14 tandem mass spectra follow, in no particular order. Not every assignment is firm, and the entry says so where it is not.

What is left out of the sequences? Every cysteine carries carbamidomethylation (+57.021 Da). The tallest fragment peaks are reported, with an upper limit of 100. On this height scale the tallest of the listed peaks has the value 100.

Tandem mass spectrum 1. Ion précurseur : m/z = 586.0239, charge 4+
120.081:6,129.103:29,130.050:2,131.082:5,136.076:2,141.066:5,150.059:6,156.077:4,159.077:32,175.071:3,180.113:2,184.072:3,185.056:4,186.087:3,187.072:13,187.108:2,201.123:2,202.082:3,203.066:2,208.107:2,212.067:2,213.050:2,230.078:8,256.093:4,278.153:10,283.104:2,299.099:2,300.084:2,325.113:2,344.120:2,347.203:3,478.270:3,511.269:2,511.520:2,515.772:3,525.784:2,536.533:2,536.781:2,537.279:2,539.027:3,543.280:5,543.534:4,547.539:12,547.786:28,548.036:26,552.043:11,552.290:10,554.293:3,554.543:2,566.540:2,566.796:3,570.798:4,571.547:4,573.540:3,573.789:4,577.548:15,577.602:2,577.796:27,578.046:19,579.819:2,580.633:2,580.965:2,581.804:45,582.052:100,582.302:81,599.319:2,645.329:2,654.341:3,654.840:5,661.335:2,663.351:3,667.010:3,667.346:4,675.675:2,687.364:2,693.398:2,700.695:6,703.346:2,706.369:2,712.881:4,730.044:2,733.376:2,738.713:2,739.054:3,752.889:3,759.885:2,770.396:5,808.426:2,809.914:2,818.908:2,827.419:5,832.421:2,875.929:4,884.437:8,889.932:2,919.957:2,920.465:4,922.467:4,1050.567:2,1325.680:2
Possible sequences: {"DANDSANNDVQFKNDSKSIKM": "near certain"}
Error: +0.6 ppm | Share of listed intensity explained: 19% | Bond coverage: 15 of 20 | From protein: Kinesin-like protein KIF20B isoform X1 (LOC113499871, A0A7E5W7P1) | Protein positions: 753-773 | Species: Trichoplusia ni
What each peak is: 120.081: immonium F, 150.059: y_1, 159.077: a_2, 187.072: b_2, 278.153: y_2, 283.104: b_3-H2O, 347.203: y_6^2, 478.270: y_4, 525.784: y_9^2, 599.319: y_10^2, 654.341: y_11-H2O^2, 654.840: y_11-NH3^2, 663.351: y_11^2, 693.398: y_6, 712.881: y_12^2, 770.396: y_13^2, 808.426: y_7, 818.908: y_14-NH3^2, 827.419: y_14^2, 875.929: y_15-NH3^2, 884.437: y_15^2, 919.957: y_16^2, 920.465: y_16^2 13C, 922.467: y_8, 1050.567: y_9, 1325.680: y_11

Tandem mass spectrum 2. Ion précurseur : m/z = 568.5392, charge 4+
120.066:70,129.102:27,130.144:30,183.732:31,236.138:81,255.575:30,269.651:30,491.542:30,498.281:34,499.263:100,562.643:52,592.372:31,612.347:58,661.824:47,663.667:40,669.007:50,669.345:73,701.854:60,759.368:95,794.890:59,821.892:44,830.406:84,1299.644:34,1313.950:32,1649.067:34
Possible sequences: {"DGRAVLAADTHHRVRAYDFT": "very likely"}
Error: -1.2 ppm | Share of listed intensity explained: 55% | Bond coverage: 7 of 19 | From protein: WD repeat-containing protein 26 (LOC113497806, A0A7E5VZ16) | Protein positions: 401-420 | Species: Trichoplusia ni
What each peak is: 120.066: y_1, 499.263: b_5, 612.347: b_6, 669.007: b_18^3, 669.345: b_18^3 13C, 701.854: y_11^2, 759.368: y_12^2, 794.890: y_13^2, 821.892: y_14-NH3^2, 830.406: y_14^2

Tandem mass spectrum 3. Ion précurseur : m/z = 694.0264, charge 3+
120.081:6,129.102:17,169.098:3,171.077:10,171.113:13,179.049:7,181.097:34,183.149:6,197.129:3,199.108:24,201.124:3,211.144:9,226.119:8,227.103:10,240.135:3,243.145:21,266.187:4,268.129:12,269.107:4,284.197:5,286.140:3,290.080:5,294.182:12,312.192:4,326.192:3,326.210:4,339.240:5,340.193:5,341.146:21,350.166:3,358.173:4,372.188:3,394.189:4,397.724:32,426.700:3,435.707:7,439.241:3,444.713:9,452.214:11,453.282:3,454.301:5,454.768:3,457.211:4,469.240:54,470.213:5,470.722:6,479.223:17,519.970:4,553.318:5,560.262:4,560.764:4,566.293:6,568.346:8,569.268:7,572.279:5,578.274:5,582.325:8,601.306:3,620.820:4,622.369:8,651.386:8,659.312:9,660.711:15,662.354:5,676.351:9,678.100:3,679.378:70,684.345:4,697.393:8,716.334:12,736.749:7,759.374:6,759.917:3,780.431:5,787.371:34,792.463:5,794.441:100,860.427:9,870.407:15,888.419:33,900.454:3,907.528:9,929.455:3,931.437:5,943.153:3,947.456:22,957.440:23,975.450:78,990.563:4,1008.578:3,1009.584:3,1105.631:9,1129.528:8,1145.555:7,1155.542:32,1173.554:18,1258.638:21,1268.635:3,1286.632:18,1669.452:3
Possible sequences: {"DASRAASGATSPTIPENKPLP": "near certain"}
Error: -1.1 ppm | Share of listed intensity explained: 77% | Bond coverage: 13 of 20 | From protein: Tumor protein D54 isoform X1 (LOC113501754, A0A7E5WF38) | Protein positions: 312-332 | Species: Trichoplusia ni
What each peak is: 171.113: internal PT-CO, 181.097: internal PT-H2O, 199.108: internal PT, 211.144: y_2-H2O, 227.103: internal PE, 243.145: internal NK, 268.129: internal TSP-H2O, 286.140: internal TSP, 294.182: internal PTI-H2O, 312.192: internal PTI, 326.210: y_3, 339.240: internal KPL, 340.193: y_6-H2O^2, 341.146: internal PEN, 372.188: internal ENK, 394.189: b_9^2, 397.724: y_7^2, 435.707: b_10-H2O^2, 444.713: b_10^2, 453.282: internal NKPL, 454.301: y_4, 469.240: internal PENK, 479.223: b_11-H2O^2, 553.318: y_10^2, 566.293: internal PENKP, 568.346: y_5, 572.279: b_6, 578.274: b_13-H2O^2, 659.312: b_7, 679.378: y_6-H2O, 697.393: y_6, 716.334: b_8, 759.374: a_9, 787.371: b_9, 794.441: y_7, 860.427: a_10, 870.407: b_10-H2O, 888.419: b_10, 907.528: y_8, 947.456: a_11, 957.440: b_11-H2O, 975.450: b_11, 990.563: y_9-H2O, 1008.578: y_9, 1009.584: y_9 13C, 1105.631: y_10, 1145.555: a_13, 1155.542: b_13-H2O, 1173.554: b_13, 1258.638: a_14, 1268.635: b_14-H2O, 1286.632: b_14

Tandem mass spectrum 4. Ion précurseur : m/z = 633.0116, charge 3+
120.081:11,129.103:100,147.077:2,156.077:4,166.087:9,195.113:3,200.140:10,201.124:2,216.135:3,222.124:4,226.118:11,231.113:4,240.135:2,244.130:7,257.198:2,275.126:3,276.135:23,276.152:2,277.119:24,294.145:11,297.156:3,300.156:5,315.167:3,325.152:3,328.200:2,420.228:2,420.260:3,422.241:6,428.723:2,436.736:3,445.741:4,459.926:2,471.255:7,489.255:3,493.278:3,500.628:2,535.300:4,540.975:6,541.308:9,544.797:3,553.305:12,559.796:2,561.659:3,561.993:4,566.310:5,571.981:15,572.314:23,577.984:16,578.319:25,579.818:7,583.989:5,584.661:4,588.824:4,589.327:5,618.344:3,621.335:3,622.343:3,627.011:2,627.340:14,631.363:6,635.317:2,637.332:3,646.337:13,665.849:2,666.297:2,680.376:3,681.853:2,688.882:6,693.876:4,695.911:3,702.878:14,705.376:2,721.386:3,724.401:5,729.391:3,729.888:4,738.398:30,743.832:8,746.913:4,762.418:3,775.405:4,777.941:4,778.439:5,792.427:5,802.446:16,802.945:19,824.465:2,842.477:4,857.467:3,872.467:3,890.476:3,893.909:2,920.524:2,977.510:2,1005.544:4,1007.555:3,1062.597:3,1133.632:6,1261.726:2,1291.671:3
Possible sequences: {"[Acetyl]-GDKKYKQSKADIAKQF": "near certain"}
Error: +1.3 ppm | Share of listed intensity explained: 48% | Bond coverage: 13 of 15 | From protein: CXXC-type zinc finger protein 1 (LOC113498880, A0A7E5W2I5) | Protein positions: 2-17 | Species: Trichoplusia ni
What each peak is: 120.081: immonium F, 166.087: y_1, 276.135: y_2-H2O, 277.119: y_2-NH3, 294.145: y_2, 300.156: internal ADI, 315.167: a_3, 325.152: b_3-H2O, 328.200: internal AKQ, 420.228: internal YKQ, 420.260: internal KKY, 422.241: y_3, 436.736: b_7-H2O^2, 445.741: b_7^2, 471.255: b_4, 489.255: b_8^2, 493.278: y_4, 544.797: b_9-NH3^2, 553.305: b_9^2, 559.796: y_10-NH3^2, 561.659: y_14^3, 561.993: y_14^3 13C, 579.818: b_10-H2O^2, 588.824: b_10^2, 589.327: b_10^2 13C, 627.011: precursor-H2O^3, 627.340: precursor-NH3^3, 637.332: b_11-H2O^2, 646.337: b_11^2, 693.876: b_12-H2O^2, 702.878: b_12^2, 705.376: y_12-NH3^2, 721.386: y_6, 729.391: b_13-H2O^2, 729.888: b_13-NH3^2, 738.398: b_13^2, 762.418: b_6, 775.405: y_7-NH3, 777.941: y_13^2, 778.439: y_13^2 13C, 792.427: y_7, 802.446: b_14^2, 802.945: b_14^2 13C, 857.467: b_15-H2O^2, 872.467: b_7-H2O, 890.476: b_7, 920.524: y_8, 977.510: b_8, 1007.555: y_9, 1291.671: b_11

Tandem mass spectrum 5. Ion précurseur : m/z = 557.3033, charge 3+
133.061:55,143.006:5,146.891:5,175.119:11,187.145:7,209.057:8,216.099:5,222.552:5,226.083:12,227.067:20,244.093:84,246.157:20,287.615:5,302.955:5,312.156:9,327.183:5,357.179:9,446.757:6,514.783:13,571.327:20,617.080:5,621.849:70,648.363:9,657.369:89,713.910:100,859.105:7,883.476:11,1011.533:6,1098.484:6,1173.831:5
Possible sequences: {"DQLATLQQQLREAR": "near certain"}
Error: -1.6 ppm | Share of listed intensity explained: 78% | Bond coverage: 8 of 13 | From protein: Rab GTPase-binding effector protein 1 isoform X1 (LOC113502180, A0A7E5WFD3) | Protein positions: 407-420 | Species: Trichoplusia ni
What each peak is: 175.119: y_1, 216.099: a_2, 226.083: b_2-H2O, 227.067: b_2-NH3, 244.093: b_2, 246.157: y_2, 357.179: b_3, 514.783: y_8^2, 571.327: y_9^2, 621.849: y_10^2, 648.363: b_11^2, 657.369: y_11^2, 713.910: y_12^2, 883.476: y_7-NH3, 1011.533: y_8-NH3

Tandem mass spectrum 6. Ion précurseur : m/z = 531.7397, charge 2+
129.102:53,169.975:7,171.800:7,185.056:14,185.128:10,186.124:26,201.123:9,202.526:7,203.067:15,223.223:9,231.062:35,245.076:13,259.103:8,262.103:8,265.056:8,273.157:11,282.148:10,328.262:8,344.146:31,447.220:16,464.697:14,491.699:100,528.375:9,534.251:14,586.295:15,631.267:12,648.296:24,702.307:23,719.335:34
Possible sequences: {"DDIANSGKQD": "near certain"}
Error: +2.2 ppm | Share of listed intensity explained: 51% | Bond coverage: 6 of 9 | From protein: Receptor expression-enhancing protein (LOC113496064, A0A7E5VRP5) | Protein positions: 157-166 | Species: Trichoplusia ni
What each peak is: 185.128: internal IA, 186.124: internal GK, 203.067: a_2, 231.062: b_2, 245.076: y_2-NH3, 259.103: internal NSG, 262.103: y_2, 273.157: internal SGK, 344.146: b_3, 447.220: y_4, 534.251: y_5, 631.267: y_6-NH3, 648.296: y_6, 702.307: y_7-NH3, 719.335: y_7

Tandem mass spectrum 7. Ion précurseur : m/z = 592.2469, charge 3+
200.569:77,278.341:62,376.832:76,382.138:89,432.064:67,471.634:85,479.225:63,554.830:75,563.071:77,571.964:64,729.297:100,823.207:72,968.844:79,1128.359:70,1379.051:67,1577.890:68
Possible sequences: {"DEHFAEVGREGDDQNG": "toss-up"}
What each peak is: 382.138: b_3, 729.297: b_6

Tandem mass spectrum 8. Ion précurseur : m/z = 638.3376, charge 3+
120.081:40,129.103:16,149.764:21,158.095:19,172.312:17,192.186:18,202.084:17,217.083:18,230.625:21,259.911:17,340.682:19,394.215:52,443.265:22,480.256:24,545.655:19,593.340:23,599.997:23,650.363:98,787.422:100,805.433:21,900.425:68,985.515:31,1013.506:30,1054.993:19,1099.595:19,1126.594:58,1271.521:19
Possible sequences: {"DTAEARAANILHGLGFTR": "very likely"}
Error: -0.3 ppm | Share of listed intensity explained: 69% | Bond coverage: 8 of 17 | From protein: ATP-binding cassette sub-family F member 2 (LOC113499837, A0A7E5W7J7) | Protein positions: 201-218 | Species: Trichoplusia ni
What each peak is: 120.081: immonium F, 158.095: y_1-NH3, 217.083: b_2, 394.215: y_7^2, 480.256: y_4, 593.340: y_5, 599.997: y_17^3, 650.363: y_6, 787.422: y_7, 900.425: b_9, 985.515: a_10, 1013.506: b_10, 1126.594: b_11

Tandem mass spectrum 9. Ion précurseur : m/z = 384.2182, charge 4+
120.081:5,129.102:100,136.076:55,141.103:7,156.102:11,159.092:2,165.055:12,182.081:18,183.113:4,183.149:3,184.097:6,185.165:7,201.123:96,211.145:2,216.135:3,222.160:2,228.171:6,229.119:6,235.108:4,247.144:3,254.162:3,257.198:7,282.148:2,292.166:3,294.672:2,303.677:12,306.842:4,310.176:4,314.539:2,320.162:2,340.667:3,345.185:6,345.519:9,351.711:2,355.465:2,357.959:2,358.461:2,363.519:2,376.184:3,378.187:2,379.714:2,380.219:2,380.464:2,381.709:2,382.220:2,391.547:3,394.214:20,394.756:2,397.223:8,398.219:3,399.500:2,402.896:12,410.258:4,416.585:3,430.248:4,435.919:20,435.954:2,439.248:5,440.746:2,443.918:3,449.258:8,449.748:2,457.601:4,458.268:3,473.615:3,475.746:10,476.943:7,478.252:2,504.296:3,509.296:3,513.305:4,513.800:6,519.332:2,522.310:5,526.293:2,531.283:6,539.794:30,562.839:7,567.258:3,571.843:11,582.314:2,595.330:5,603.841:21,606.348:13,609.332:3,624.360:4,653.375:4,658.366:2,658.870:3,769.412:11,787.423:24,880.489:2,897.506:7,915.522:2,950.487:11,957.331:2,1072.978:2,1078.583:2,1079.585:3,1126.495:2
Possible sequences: {"DIVKKYPRHSKY": "near certain"}
Error: -1.7 ppm | Share of listed intensity explained: 53% | Bond coverage: 8 of 11 | From protein: GATOR complex protein WDR59 (LOC113493264, A0A7E5VFD9) | Protein positions: 52-63 | Species: Trichoplusia ni
What each peak is: 136.076: immonium Y, 182.081: y_1, 201.123: a_2, 216.135: internal SK, 228.171: internal VK, 229.119: b_2, 254.162: internal PR, 257.198: internal KK, 292.166: y_2-H2O, 310.176: y_2, 355.465: y_11^4, 379.714: precursor-H2O^4, 394.214: y_6^2, 402.896: y_9^3, 435.919: y_10^3, 473.615: y_11^3, 475.746: y_7^2, 478.252: internal PRHS, 509.296: internal RHSK, 519.332: internal VKKY, 531.283: y_8-NH3^2, 539.794: y_8^2, 595.330: y_9-NH3^2, 603.841: y_9^2, 606.348: internal PRHSK, 653.375: y_10^2, 769.412: y_6-H2O, 787.423: y_6, 950.487: y_7, 1078.583: y_8, 1079.585: y_8 13C

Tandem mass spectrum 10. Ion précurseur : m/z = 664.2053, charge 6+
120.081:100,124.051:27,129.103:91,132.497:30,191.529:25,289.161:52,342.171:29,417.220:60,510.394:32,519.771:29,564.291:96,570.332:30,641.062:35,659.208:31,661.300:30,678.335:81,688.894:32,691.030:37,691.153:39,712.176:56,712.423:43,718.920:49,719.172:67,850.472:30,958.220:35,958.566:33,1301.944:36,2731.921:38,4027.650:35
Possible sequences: {"DSLKQKAEHLIIKGFPEKIVKLNELLETSNFQNR": "toss-up"}
What each peak is: 120.081: immonium F, 289.161: y_2, 417.220: y_3, 564.291: y_4, 570.332: b_15^3, 661.300: y_5-NH3, 678.335: y_5, 688.894: b_12^2, 958.220: b_25^3

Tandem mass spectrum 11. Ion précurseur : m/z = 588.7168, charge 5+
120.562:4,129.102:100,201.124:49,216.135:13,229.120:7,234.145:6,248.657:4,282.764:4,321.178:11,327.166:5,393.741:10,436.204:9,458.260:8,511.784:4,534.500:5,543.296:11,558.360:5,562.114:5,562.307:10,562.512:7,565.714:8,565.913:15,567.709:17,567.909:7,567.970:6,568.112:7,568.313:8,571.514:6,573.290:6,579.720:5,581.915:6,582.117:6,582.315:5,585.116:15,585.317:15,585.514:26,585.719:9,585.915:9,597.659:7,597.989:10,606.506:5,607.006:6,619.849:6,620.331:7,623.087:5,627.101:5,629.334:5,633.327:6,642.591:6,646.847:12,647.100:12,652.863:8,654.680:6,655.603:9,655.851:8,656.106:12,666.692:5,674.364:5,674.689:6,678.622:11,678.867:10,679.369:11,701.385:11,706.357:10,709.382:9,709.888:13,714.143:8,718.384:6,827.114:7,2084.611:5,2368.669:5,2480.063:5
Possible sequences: {"DLKTDKIEIKSEKFDQKTEKVDSKS": "very likely"}
Error: -0.8 ppm | Share of listed intensity explained: 35% | Bond coverage: 11 of 24 | From protein: Uncharacterized protein LOC113496134 (LOC113496134, A0A7E5VRY9) | Protein positions: 858-882 | Species: Trichoplusia ni
What each peak is: 201.124: a_2, 216.135: y_2-H2O, 229.120: b_2, 234.145: y_2, 321.178: y_3, 436.204: y_4, 458.260: b_4, 565.714: y_24^5, 565.913: y_24^5 13C, 573.290: b_5, 585.116: precursor-H2O^5, 585.317: precursor-NH3^5, 585.514: precursor-NH3^5 13C, 585.719: precursor-NH3^5 13C2, 585.915: precursor-NH3^5 13C3, 597.659: b_15^3, 597.989: b_15^3 13C, 701.385: b_6, 706.357: y_12^2, 709.382: y_18^3

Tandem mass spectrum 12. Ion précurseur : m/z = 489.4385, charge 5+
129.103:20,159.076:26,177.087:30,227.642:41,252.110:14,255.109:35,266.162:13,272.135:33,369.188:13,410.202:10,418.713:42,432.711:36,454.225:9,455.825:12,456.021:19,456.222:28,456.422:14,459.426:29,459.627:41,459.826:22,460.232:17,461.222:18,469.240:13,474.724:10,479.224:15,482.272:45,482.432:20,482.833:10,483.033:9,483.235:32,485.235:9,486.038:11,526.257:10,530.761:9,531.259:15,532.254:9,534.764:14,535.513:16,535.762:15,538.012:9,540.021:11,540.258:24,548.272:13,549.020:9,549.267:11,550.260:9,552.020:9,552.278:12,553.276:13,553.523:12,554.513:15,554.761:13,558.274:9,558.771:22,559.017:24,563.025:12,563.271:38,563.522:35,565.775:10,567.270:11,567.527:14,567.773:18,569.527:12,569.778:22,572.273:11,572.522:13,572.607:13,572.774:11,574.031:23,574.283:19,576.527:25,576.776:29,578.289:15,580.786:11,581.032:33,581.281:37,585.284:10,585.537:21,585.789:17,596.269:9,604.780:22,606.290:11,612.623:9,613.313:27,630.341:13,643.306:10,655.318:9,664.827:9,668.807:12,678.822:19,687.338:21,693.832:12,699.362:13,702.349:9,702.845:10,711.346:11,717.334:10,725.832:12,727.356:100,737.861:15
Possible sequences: {"DRPLMNHTGGEQNHKHKTGQAS": "near certain"}
Error: -0.4 ppm | Share of listed intensity explained: 30% | Bond coverage: 14 of 21 | From protein: Bifunctional UDP-N-acetylglucosamine transferase and deubiquitinase ALG13 (LOC113500182, A0A7E5W7U2) | Protein positions: 669-690 | Species: Trichoplusia ni
What each peak is: 159.076: y_2-H2O, 177.087: y_2, 255.109: b_2-NH3, 272.135: b_2, 369.188: b_3, 432.711: b_7^2, 474.724: b_8-NH3^2, 482.272: b_4, 483.235: b_8^2, 486.038: precursor-NH3^5, 540.258: b_10^2, 572.607: b_15^3, 574.283: y_6-NH3, 596.269: b_11-NH3^2, 604.780: b_11^2, 613.313: b_5, 668.807: b_12^2, 699.362: a_6, 702.349: y_13-H2O^2, 702.845: y_13-H2O^2 13C, 711.346: y_13^2, 725.832: b_13^2, 727.356: b_6

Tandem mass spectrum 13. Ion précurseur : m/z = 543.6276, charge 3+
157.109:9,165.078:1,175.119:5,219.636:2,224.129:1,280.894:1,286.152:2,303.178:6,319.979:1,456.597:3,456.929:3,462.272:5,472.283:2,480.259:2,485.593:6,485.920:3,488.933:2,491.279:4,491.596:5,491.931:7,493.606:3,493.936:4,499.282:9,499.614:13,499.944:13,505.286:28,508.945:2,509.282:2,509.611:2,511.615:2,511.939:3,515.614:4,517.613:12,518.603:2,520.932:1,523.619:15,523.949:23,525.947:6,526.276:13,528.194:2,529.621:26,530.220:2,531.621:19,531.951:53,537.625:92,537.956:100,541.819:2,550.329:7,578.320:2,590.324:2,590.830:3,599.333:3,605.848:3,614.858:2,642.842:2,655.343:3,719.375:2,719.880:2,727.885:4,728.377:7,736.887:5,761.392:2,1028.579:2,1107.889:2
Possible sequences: {"DERERRKAREQR": "near certain"}
Error: -0.3 ppm | Share of listed intensity explained: 49% | Bond coverage: 8 of 11 | From protein: Fibrosin-1-like protein isoform X1 (LOC113498910, A0A7E5W377) | Protein positions: 1222-1233 | Species: Trichoplusia ni
What each peak is: 157.109: y_1-H2O, 175.119: y_1, 286.152: y_2-NH3, 303.178: y_2, 462.272: y_10^3, 472.283: y_7^2, 505.286: y_11^3, 530.220: b_4, 537.625: precursor-H2O^3, 537.956: precursor-NH3^3, 541.819: y_8-NH3^2, 550.329: y_8^2, 590.324: b_9-H2O^2, 599.333: b_9^2, 605.848: y_9-H2O^2, 614.858: y_9^2, 655.343: b_10-NH3^2, 719.375: b_11-NH3^2, 719.880: b_11-NH3^2 13C, 727.885: b_11^2

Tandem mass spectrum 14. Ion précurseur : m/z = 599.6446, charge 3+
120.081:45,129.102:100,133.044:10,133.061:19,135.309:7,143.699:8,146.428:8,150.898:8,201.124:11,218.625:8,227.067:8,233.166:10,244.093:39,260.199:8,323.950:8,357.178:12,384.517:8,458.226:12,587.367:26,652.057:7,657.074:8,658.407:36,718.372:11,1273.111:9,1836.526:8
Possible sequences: {"DQIIEDDPNVAIIWR": "very likely"}
Error: +0.8 ppm | Share of listed intensity explained: 28% | Bond coverage: 4 of 14 | From protein: GATOR complex protein NPRL2-like (LOC113504071, A0A7E5WMI3) | Protein positions: 449-463 | Species: Trichoplusia ni
What each peak is: 227.067: b_2-NH3, 244.093: b_2, 357.178: b_3, 587.367: y_4, 658.407: y_5

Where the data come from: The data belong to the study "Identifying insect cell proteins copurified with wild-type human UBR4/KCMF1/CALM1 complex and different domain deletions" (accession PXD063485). The biological material was derived from Trichoplusia ni. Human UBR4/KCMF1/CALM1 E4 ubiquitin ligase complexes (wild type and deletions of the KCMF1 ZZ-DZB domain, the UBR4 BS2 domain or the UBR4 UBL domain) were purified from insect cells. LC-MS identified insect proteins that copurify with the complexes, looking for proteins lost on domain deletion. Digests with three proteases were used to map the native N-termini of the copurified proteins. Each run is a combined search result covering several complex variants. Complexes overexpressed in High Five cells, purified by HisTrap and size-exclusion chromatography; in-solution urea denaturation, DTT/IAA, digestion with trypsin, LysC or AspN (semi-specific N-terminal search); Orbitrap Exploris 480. Sample details: strain: High Five cells; material: purified recombinant human UBR4/KCMF1/CALM1 complex with copurified insect proteins; extract: HisTrap affinity and size-exclusion purification. The protein sample was treated with Asp-N for digestion. Tandem mass spectra were obtained on Orbitrap Exploris 480 by means of HCD fragmentation.